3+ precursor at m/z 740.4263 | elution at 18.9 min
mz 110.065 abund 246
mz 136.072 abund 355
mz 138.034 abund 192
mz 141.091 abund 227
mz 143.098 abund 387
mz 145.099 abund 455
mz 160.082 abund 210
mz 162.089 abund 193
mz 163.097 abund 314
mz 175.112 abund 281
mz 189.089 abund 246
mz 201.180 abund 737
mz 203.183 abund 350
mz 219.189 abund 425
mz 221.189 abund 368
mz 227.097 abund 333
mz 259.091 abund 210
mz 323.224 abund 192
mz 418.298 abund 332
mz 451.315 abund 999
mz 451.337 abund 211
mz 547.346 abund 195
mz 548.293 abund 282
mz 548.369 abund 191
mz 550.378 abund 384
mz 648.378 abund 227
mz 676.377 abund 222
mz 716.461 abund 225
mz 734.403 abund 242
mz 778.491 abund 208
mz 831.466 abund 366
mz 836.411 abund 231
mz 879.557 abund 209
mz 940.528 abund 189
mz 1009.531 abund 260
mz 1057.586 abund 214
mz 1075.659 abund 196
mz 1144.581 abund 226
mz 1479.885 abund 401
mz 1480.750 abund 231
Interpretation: (itraq8)-DQVPSPESPVTEVVK(itraq8) (confident)
Mods: an iTRAQ 8-plex tag on the N-terminus and an iTRAQ 8-plex tag on K15
Elemental formula: C84[13C]14H163N23[15N]2O32
Calculated monoisotopic mass: 2218.2306 Da
Mass error: +11.9 ppm
Bonds covered: 7 of 14
From protein: Elongation factor Ts, mitochondrial (EFTS, A0A444YZQ9)
Location: 697-711
Organism: Arachis hypogaea
Observed mass: 2218.257 Da
Stretches of unproven order: D1-Q2, V3-S5, P6-S8, P9-V10, E12-V13
Marked peaks: y1 at 451.315, y2 at 550.378, y4 at 778.491, y5 at 879.557, y7 at 1075.659, b2 at 548.293, b5 at 831.466, b8 at 1144.581, prec-H2O 3+ at 734.403

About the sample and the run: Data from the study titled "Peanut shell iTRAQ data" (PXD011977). Sample origin: Arachis hypogaea. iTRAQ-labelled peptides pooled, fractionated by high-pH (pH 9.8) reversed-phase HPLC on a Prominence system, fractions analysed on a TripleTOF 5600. The sample: run type: fraction series; material: shell; extract: high-pH reversed-phase peptide fraction; itraq channels: mixed treatment conditions. The protease here was trypsin. Measurements were performed with TripleTOF 5600 as the instrument.